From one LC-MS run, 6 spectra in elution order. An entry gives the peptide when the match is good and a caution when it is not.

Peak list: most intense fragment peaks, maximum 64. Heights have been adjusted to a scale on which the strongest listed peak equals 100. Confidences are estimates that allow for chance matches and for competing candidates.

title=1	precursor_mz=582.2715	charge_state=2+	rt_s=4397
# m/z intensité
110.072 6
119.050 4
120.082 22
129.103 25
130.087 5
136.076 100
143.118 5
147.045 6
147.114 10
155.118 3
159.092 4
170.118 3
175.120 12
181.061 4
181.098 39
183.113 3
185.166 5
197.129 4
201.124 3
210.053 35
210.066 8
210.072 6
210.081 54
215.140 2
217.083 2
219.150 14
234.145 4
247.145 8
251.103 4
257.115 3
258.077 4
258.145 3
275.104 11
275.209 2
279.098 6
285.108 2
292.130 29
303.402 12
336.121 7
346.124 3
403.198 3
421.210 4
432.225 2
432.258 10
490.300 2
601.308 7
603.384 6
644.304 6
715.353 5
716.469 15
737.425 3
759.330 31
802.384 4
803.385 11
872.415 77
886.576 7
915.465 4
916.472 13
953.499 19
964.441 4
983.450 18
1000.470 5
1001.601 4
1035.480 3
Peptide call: YQLDD(-18.01)DASVR [toss-up]; else YQLDDD(-18.01)ASVR [toss-up]
Explained peaks under the best match:
175.12,y1
432.26,y4
644.30,y6
759.33,y7
872.42,y8
1000.47,y9
292.13,b2
983.45,y9-NH3
275.10,b2-NH3
258.15,internal ASV
136.08,Y immonium

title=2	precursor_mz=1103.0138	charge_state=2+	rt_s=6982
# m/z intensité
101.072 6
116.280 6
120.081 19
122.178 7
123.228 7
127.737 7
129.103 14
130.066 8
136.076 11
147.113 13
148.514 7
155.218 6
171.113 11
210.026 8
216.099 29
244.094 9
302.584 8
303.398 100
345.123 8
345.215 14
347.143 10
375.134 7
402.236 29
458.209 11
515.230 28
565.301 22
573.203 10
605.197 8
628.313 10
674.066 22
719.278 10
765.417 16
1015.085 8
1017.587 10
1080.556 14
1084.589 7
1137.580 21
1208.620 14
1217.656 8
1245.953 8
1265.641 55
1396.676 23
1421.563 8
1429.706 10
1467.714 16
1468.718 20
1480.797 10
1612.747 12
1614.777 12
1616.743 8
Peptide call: TNMDQFAMGAGTVDSLYGPTK selected as M+1 [near certain]
Elemental formula: C94H146N24O33S2
Explained peaks:
147.11,y1
345.22,y3
402.24,y4
565.30,y5
765.42,y7
1080.56,y10
1137.58,y11
1208.62,y12
1265.64,y13
1396.68,y14
1467.71,y15
1614.78,y16
216.10,b2
347.14,b3
129.10,y1-H2O
573.20,b5-NH3
719.28,b6-H2O
244.09,internal DQ
375.13,internal MDQ
101.07,Q immonium
120.08,F immonium
136.08,Y immonium
1468.72,y15 iso1

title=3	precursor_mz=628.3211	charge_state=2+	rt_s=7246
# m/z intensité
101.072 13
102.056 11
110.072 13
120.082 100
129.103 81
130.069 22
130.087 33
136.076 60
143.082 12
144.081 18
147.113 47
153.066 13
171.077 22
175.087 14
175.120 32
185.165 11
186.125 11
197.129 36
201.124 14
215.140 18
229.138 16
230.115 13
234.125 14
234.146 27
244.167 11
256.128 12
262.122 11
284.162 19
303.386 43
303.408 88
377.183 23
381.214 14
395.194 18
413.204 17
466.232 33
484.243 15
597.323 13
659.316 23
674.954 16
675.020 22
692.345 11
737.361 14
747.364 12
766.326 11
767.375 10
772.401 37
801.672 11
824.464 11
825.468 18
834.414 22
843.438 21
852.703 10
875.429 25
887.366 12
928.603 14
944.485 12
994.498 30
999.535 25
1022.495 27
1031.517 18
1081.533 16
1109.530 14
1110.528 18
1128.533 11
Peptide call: SIPADIDYFSK [very likely]; else SIPDAIDYFSK [long shot]
Elemental formula: C58H86N12O19
Explained peaks under the best match:
147.11,y1
234.15,y2
381.21,y3
659.32,y5
772.40,y6
201.12,b2
484.24,b5
597.32,b6
875.43,b8
1022.50,b9
1109.53,b10
129.10,y1-H2O
130.09,y1-NH3
466.23,b5-H2O
994.50,a9
1081.53,a10
120.08,F immonium
136.08,Y immonium
1110.53,b10 iso1

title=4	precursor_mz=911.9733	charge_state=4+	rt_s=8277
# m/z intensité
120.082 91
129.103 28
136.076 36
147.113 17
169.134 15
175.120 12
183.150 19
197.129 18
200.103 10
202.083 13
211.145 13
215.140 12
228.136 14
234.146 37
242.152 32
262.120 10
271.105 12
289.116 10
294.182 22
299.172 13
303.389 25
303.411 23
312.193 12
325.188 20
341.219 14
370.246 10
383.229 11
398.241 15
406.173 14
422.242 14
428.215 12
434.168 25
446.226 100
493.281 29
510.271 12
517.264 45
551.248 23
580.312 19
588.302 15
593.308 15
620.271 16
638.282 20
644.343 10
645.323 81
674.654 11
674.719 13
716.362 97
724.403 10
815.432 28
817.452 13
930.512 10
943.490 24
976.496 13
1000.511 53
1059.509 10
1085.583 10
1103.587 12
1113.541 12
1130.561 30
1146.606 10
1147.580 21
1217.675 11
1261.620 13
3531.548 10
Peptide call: SNSYVSPPNLAPVQANTLPLTAFNFGGAVAGAAPDSK selected as M+1 [very likely]; else SNSYVSPPNLAPVQAN(+0.98)TLPLTAFNFGGAVAGAAPDSK [long shot]
Elemental formula: C163H251N43O52
Explained peaks under the best match:
147.11,y1
234.15,y2
446.23,y4
517.26,y5
588.30,y6
645.32,y7
716.36,y8
815.43,y9
943.49,y11
1000.51,y12
1147.58,y13
1261.62,y14
202.08,b2
289.12,b3
551.25,b5
638.28,b6
1059.51,b10
1130.56,b11
129.10,y1-H2O
428.22,y4-H2O
271.11,b3-H2O
434.17,b4-H2O
620.27,b6-H2O
169.13,internal PV-CO
183.15,internal LP-CO
197.13,internal PV
200.10,internal QA
211.15,internal LP
215.14,internal TL
228.14,internal NL
242.15,internal AVA
262.12,internal FN
294.18,internal TLP-H2O
299.17,internal NLA
312.19,internal TLP
325.19,internal PNL
383.23,internal PLTA
422.24,internal PPNL
493.28,internal PPNLA
510.27,internal PVQAN
644.34,internal PLTAFN
120.08,F immonium
136.08,Y immonium

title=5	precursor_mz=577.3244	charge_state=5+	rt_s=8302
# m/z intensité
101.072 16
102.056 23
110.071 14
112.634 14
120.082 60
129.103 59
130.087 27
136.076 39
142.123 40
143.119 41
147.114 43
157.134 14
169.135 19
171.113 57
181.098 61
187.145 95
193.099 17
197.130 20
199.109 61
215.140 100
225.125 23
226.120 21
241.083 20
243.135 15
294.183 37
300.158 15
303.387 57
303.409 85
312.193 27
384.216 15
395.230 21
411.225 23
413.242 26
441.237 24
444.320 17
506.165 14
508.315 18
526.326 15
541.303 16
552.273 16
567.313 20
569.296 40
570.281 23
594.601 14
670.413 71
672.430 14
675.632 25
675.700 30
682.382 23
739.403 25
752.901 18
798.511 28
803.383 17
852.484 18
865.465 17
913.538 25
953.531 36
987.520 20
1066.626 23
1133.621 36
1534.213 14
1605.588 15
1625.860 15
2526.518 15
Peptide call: ITPTLQELGIPTIEELGYDKPELALK selected as M+1 [near certain]
Elemental formula: C132H217N29O42
Explained peaks:
147.11,y1
444.32,y4
670.41,y6
798.51,y7
913.54,y8
1133.62,y10
567.31,y10²⁺
752.90,y13²⁺
215.14,b2
312.19,b3
413.24,b4
526.33,b5
953.53,b9
1066.63,b10
129.10,y1-H2O
130.09,y1-NH3
197.13,b2-H2O
294.18,b3-H2O
395.23,b4-H2O
508.32,b5-H2O
187.15,a2
300.16,internal TPT
411.23,internal PELA
441.24,internal PTIE
569.30,internal PTLQE
570.28,internal PTIEE
682.38,internal PTLQEL
101.07,Q immonium
102.06,E immonium
136.08,Y immonium

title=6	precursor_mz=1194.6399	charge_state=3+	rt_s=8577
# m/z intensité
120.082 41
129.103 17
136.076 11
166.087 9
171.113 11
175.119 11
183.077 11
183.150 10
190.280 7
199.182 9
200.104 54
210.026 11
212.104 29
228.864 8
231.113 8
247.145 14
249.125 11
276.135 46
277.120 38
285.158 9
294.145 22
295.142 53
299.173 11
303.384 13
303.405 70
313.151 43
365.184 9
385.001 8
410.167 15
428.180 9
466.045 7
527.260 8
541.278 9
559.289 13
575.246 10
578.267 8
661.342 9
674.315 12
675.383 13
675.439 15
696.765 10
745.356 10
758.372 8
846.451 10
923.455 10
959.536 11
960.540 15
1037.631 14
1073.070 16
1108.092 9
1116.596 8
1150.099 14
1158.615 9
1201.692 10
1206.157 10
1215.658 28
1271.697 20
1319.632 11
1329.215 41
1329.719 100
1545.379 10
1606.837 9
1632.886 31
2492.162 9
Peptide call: IIDAYNRIPGPSVVHPWEVATLIDPNTFVAQF selected as M+2 [very likely]
Elemental formula: C168H251N41O46
Explained peaks:
166.09,y1
294.15,y2
365.18,y3
846.45,b7
959.54,b8
1632.89,b15
1108.09,b20²⁺
1158.62,b21²⁺
1271.70,b23²⁺
1329.22,b24²⁺
276.14,y2-H2O
277.12,y2-NH3
1150.10,b21-NH3²⁺
1206.16,b22-H2O²⁺
199.18,a2
295.14,internal PNT-H2O
299.17,internal VAQ
313.15,internal PNT
428.18,internal DPNT
559.29,internal PNTFV
120.08,F immonium
136.08,Y immonium
960.54,b8 iso1
1329.72,b24²⁺ iso1

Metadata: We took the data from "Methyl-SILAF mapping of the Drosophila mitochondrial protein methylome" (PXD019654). Derived from Drosophila melanogaster. Larvae grown on holidic food with light or isotope-labelled serine; total larval proteins reduced, alkylated, trypsin-digested, desalted on C18; LC-MS/MS on Q Exactive HF. Proteolytic enzyme: trypsin. Ion dissociation was performed by HCD.